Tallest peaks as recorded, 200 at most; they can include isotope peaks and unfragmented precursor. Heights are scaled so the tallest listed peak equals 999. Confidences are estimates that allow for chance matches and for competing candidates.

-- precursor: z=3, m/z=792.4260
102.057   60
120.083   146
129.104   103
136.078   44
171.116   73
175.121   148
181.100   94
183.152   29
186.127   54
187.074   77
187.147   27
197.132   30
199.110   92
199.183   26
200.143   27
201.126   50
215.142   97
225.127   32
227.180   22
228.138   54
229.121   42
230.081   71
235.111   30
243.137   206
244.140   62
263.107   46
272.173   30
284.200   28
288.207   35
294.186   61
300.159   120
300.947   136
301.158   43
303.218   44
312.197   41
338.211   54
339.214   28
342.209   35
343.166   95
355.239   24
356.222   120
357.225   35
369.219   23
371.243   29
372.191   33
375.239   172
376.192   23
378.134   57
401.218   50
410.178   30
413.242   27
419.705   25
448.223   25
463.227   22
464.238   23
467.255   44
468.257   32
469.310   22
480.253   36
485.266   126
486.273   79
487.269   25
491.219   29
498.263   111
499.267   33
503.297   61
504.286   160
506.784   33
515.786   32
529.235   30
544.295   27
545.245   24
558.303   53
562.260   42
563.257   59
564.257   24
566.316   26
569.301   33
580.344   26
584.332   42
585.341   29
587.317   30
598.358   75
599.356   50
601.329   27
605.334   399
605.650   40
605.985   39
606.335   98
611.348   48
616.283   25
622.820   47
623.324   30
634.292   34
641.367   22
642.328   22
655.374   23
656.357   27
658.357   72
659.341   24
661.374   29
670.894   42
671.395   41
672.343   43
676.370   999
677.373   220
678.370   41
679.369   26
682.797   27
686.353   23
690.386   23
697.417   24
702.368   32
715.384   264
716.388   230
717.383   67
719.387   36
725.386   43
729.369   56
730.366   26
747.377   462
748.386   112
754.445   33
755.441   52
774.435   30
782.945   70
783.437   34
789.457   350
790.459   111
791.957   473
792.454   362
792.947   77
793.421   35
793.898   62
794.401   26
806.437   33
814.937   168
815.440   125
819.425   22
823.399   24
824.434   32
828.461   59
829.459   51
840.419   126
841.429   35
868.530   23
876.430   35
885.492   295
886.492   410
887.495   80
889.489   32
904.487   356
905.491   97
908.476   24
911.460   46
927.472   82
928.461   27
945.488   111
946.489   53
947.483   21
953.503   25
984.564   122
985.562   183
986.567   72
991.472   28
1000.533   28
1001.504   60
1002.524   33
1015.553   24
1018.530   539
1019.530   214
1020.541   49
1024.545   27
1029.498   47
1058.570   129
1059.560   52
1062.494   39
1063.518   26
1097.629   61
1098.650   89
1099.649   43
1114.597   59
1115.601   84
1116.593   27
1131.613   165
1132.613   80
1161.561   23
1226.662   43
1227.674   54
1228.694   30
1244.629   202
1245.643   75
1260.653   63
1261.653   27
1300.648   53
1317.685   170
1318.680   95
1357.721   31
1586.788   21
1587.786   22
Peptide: GKDFDLAPTIGELNDIATESLR (confidence 90%)
Modified residues: none; Molecular formula: C103H167N27O37; Mass error: +22.9 ppm; Cleavages seen: 18 of 21; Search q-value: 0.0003; Residues whose order the peaks leave open: G1-K2, L6-A7, P8-T9
Labelled peaks:
175.121 → y1
288.207 → y2
375.239 → y3
504.286 → y4
605.334 → y5
676.370 → y6
789.457 → y7
904.487 → y8
1018.530 → y9
1131.613 → y10
566.316 → y10++
1260.653 → y11
1317.685 → y12
659.341 → y12++
814.937 → y15++
186.127 → b2
301.158 → b3
448.223 → b4
563.257 → b5
747.377 → b7
945.488 → b9
1058.570 → b10
1115.601 → b11
558.303 → b11++
1244.629 → b12
622.820 → b12++
1357.721 → b13
1586.788 → b15
486.273 → y4-H2O
587.317 → y5-H2O
658.357 → y6-H2O
1000.533 → y9-H2O
1001.504 → y9-NH3
1114.597 → y10-NH3
1300.648 → y12-NH3
806.437 → y15-NH3++
545.245 → b5-H2O
729.369 → b7-H2O
927.472 → b9-H2O
928.461 → b9-NH3
464.238 → b9-H2O++
719.387 → a7
171.116 → int(IG)
181.100 → int(PT-H2O)
187.074 → int(GE)
187.147 → int(TI-CO)
197.132 → int(TI-H2O)
199.110 → int(PT)
200.143 → int(LN-CO)
201.126 → int(SL)
215.142 → int(TI)
225.127 → int(EL-H2O)
228.138 → int(LN)
229.121 → int(DL)
230.081 → int(ND)
235.111 → int(DF-CO)
243.137 → int(EL)
263.107 → int(DF)
294.186 → int(PTI-H2O)
300.159 → int(DLA)
312.197 → int(PTI)
343.166 → int(LND)
369.219 → int(PTIG)
376.192 → int(FDL)
378.134 → int(DFD)
413.242 → int(IGEL)
491.219 → int(DFDL)
498.263 → int(PTIGE)
611.348 → int(PTIGEL)
102.057 → imm. E
120.083 → imm. F
244.140 → int(EL) iso1
499.267 → int(PTIGE) iso1
564.257 → b5 iso1
606.335 → y5 iso1
623.324 → b12++ iso1
677.373 → y6 iso1
678.370 → y6 iso2
679.369 → y6 iso3
730.366 → b7-H2O iso1
748.386 → b7 iso1
790.459 → y7 iso1
815.440 → y15++ iso1
905.491 → y8 iso1
946.489 → b9 iso1
1019.530 → y9 iso1
1020.541 → y9 iso2
1132.613 → y10 iso1
1261.653 → y11 iso1
1318.680 → y12 iso1
1587.786 → b15 iso1

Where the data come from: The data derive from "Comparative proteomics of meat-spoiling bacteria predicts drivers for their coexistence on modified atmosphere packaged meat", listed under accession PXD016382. Experimental condition: material: bacterial cells; medium: meat simulation medium; time: exponential growth phase. Proteolysis: trypsin. Data were collected with HCD fragmentation on Q Exactive HF-X.